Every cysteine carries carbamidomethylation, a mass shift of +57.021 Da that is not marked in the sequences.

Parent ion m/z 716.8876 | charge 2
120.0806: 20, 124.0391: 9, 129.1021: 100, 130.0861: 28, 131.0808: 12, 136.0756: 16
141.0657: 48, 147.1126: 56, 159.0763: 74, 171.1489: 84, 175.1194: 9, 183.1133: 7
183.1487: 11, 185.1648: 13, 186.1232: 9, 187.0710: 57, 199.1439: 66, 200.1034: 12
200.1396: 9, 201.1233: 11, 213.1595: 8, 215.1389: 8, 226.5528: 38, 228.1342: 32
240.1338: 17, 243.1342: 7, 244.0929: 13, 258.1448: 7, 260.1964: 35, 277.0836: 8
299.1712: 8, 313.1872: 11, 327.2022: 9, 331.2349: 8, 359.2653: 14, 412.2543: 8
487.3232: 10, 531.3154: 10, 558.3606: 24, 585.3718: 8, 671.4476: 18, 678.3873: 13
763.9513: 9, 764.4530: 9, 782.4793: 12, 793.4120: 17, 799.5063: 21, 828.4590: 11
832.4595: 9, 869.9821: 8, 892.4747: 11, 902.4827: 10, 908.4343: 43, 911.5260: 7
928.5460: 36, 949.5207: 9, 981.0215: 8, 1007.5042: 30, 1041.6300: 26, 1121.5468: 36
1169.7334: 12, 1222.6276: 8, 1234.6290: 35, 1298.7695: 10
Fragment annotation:
y1 +K	147.1126
y2 +L	260.1964
y3 +A	331.2349
y5 +AE	531.3154
y6 +F	678.3873
y7 +D	793.4120
y8 +D	908.4343
y9 +V	1007.5042
y10 +N	1121.5468
y11 +L	1234.6290
b2 +VV	199.1439
y1-H2O	129.1021
y1-NH3	130.0861
a2	171.1489
internal-VLN	327.2022
Imm-F	120.0806
Peptide matches:
1. VVLNVDDFAEALK 0.99
PTMs: none
Monoisotopic mass: 1431.7609 Da
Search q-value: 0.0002
From protein: Beta sliding clamp (Ferpe_1608, H9UDS4)
Precursor neutral mass: 1431.761 Da
Likely co-fragmented peptide: GEGTM[+15.9949]EDIEKLEQLAQVIK (3+), giving b2 187.0710, b3 244.0929, y3 359.2653, y4 487.3232, y5 558.3606, y6 671.4476, y7 799.5063, y8 928.5460, y9 1041.6300, y11 1298.7695

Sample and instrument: Sample source (organism): Fervidobacterium pennivorans DSM 9078. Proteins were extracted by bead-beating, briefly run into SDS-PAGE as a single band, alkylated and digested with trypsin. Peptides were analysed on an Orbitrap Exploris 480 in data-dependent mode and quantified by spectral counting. The sample was digested using trypsin. MS instrument: Orbitrap Exploris 480.